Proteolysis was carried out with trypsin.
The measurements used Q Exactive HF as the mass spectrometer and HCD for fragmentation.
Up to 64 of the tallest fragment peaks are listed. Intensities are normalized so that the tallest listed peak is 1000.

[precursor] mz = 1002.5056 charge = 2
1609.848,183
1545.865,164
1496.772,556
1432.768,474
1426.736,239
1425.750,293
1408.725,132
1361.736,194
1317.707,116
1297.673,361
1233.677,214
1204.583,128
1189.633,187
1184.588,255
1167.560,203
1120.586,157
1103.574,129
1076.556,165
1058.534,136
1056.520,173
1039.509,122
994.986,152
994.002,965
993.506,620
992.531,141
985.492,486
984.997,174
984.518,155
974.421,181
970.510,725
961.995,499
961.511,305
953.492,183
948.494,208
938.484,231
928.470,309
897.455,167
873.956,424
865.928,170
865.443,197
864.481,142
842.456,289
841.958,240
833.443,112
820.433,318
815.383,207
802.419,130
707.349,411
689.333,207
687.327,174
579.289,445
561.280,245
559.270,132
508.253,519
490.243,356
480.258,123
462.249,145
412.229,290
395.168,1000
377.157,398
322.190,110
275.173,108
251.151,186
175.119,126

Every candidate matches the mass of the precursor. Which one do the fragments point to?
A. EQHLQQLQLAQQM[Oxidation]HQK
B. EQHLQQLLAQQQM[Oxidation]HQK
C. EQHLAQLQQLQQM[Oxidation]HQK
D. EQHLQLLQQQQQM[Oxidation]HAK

Chosen: C (EQHLAQLQQLQQM[Oxidation]HQK). Matches among the b and y ions: 12 for A, 12 for B, 22 for C and 5 for D.

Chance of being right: 99%
Fragment annotation: internal HL 251.151 | y2 275.173 | internal HLA 322.190 | b3-H2O 377.157 | b3 395.168 | y3 412.229 | a4 480.258 | b4-H2O 490.243 | b4 508.253 | y4 559.270 | b5-H2O 561.280 | b5 579.289 | y5 687.327 | b6-H2O 689.333 | b6 707.349 | b7-H2O 802.419 | y6 815.383 | b7 820.433 | y14-CH4SO++ 841.958 | y14-CH4SO++ isotope 842.456 | y14-NH3++ 865.443 | y14++ 873.956 | y7 928.470 | b8 948.494 | precursor-CH4SO++ 970.510 | y8-CH4SO 992.531 | precursor-H2O++ 993.506 | precursor-NH3++ 994.002 | y8-NH3 1039.509 | y8 1056.520 | b9-H2O 1058.534 | b9 1076.556 | y9-CH4SO 1120.586 | y9-NH3 1167.560 | y9 1184.588 | b10 1189.633 | y10-CH4SO 1233.677 | y10 1297.673 | b11 1317.707 | y11-CH4SO 1361.736 | y11-NH3 1408.725 | y11 1425.750 | y12-CH4SO 1432.768 | y12 1496.772 | y13 1609.848